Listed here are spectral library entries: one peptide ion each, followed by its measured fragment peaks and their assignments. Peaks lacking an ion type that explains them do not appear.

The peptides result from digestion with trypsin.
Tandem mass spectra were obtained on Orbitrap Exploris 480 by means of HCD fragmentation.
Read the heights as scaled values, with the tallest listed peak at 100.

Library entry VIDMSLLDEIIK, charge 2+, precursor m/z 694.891
102.055 6 Imm-E
129.103 11 y_1-H2O
147.114 7 y_1
185.165 100 a_2
201.124 7 int(SL)
213.160 34 b_2
219.080 6 int(MS)
229.120 9 int(ID)
260.197 7 y_2
328.187 43 b_3
358.161 6 int(LDE)
373.283 6 y_3
471.248 11 int(LLDE)
502.327 12 y_4
617.346 15 y_5
730.435 22 y_6
843.515 15 y_7
930.555 37 y_8
1061.600 15 y_9
1176.616 82 y_10
1289.702 9 y_11
How sure: almost certain, 99%

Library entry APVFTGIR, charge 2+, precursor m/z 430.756
120.082 3 Imm-F
141.103 25 a_2
169.098 31 b_2
169.135 25 int(PV-CO)
175.121 4 y_1
197.129 16 int(PV)
240.173 2 a_3
268.168 5 b_3
344.200 2 int(PVF)
345.228 6 y_3
386.233 3 y_7-H2O 2+
386.727 2 y_7-NH3 2+
395.237 38 y_7 2+
415.242 2 b_4
446.275 24 y_4
575.328 3 y_5-H2O
576.317 2 y_5-NH3
593.344 100 y_5
692.413 65 y_6
789.460 10 y_7
How sure: almost certain, 99%

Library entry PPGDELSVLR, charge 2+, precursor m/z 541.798
127.088 3 int(PG-CO)
155.082 13 int(PG)
175.121 13 y_1
270.110 7 int(PGD)
367.165 5 b_4
387.275 3 y_3
399.154 8 int(PGDE)
474.305 13 y_4
484.261 4 y_9-H2O 2+
493.273 100 y_9 2+
512.239 5 int(PGDEL)
587.388 12 y_5
696.327 3 b_7
716.442 12 y_6
795.387 4 b_8
831.460 11 y_7
888.482 38 y_8
985.538 65 y_9
How sure: almost certain, 99%